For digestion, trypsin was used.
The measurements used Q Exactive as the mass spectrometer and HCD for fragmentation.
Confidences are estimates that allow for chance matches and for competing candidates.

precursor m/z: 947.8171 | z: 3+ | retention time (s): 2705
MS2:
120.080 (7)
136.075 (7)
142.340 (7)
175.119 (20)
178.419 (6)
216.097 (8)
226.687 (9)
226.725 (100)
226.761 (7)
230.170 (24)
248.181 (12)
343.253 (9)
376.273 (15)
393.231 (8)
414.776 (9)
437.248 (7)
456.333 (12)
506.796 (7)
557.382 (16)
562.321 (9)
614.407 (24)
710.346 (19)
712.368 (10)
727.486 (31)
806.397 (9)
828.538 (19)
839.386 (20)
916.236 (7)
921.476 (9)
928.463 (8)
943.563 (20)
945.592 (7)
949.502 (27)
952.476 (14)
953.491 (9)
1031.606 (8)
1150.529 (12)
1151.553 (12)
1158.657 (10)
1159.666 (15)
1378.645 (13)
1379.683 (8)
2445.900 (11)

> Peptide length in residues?
23 amino acid residues.

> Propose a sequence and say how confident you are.
[TMT6plex]-ILTGLTDSQLENLDM[Oxidation]IEGSEYVR
ID confidence: firm, 99%
Could also be: none

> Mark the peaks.
mz,ion
727.49,b5
230.17,tag ion
614.41,b4
175.12,y1
943.56,b7
839.39,y7
828.54,b6
710.35,y6
557.38,b3
952.48,y8
456.33,b2
1150.53,y10-CH4SO
1158.66,b9
343.25,b1
953.49,y8 isotope
136.08,immonium Y
437.25,y3

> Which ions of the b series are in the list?
b1, b2, b3, b4, b5, b6, b7 and b9.

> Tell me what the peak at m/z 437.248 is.
The ion y3 gives the peak at m/z 437.248; it corresponds to the last 3 residues (YVR), charge 1+.

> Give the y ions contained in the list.
y1, y3, y6, y7 and y8.

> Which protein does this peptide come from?
Protein AIG2 B (AIG2B, Q9MBH2), residues 67 to 89 (not unique: other genes encoding it, 3).